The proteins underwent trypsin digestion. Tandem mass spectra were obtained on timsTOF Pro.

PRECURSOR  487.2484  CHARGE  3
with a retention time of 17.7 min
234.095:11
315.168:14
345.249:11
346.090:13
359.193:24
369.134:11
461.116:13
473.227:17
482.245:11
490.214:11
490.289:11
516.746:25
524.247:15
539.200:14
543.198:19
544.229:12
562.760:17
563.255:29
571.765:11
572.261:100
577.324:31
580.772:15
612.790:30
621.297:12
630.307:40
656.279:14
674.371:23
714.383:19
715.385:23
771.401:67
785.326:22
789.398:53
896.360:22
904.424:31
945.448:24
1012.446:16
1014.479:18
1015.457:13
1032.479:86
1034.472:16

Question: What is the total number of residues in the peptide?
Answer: A total of 13 residues.

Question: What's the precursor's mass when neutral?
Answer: From (m/z − 1.00728) × 3 we get 1458.723 Da.

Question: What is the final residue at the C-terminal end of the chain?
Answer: Lysine (K).

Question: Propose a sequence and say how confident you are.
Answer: TVVQSC(+71.04)GHSLETK
Est. probability: 99%

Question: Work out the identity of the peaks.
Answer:
| m/z | ion |
|---|---|
| 490.289 | y4 |
| 577.324 | y5 |
| 714.383 | y6 |
| 771.401 | y7 |
| 945.448 | y8 |
| 473.227 | y8^2 |
| 1032.479 | y9 |
| 516.746 | y9^2 |
| 580.772 | y10^2 |
| 630.307 | y11^2 |
| 359.193 | y3-H2O |
| 1014.479 | y9-H2O |
| 1015.457 | y9-NH3 |
| 571.765 | y10-H2O^2 |
| 572.261 | y10-NH3^2 |
| 621.297 | y11-H2O^2 |
| 315.168 | internal-VQS |
| 369.134 | internal-C(+71.04)GH |

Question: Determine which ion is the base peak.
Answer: mz=572.261; ion=y10-NH3^2; description=the last 10 residues (QSCGHSLETK), charge 2+ after loss of ammonia

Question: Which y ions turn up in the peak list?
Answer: y4, y5, y6, y7, y8, y9, y10 and y11.

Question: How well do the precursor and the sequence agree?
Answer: The error is +6.6 ppm relative to the theoretical m/z of 487.2452.